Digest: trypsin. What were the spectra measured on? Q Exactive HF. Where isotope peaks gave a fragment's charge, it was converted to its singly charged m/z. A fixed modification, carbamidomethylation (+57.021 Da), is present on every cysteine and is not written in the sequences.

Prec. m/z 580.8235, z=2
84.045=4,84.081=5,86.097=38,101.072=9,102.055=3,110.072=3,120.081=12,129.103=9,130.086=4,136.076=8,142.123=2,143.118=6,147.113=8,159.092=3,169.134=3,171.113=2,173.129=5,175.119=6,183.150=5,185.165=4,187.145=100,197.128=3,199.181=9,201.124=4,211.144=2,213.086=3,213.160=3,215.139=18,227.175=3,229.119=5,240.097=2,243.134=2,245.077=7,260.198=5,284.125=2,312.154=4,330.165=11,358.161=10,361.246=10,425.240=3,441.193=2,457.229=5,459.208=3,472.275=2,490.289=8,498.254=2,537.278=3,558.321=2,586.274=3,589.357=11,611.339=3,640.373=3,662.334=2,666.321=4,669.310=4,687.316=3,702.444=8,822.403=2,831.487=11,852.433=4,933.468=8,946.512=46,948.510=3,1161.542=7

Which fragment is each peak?
147.113 = y1 | 260.198 = y2 | 361.246 = y3 | 490.289 = y4 | 589.357 = y5 | 702.444 = y6 | 831.487 = y7 | 946.512 = y8 | 215.139 = b2 | 330.165 = b3 | 459.208 = b4 | 129.103 = y1-H2O | 130.086 = y1-NH3 | 472.275 = y4-H2O | 197.128 = b2-H2O | 312.154 = b3-H2O | 187.145 = a2 | 185.165 = int(IV-CO) | 201.124 = int(LD-CO) | 213.160 = int(IV) | 229.119 = int(LD) | 243.134 = int(EI) | 245.077 = int(DE) | 358.161 = int(LDE) | 457.229 = int(DEIV) | 84.045 = imm E-H2O | 84.081 = imm K-NH3 | 86.097 = imm L/I | 102.055 = imm E

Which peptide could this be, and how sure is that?
TLDEIVETLK (firm, 99%)

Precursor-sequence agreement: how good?
The calculated value is m/z 580.8241, and the resulting error is -1.0 ppm.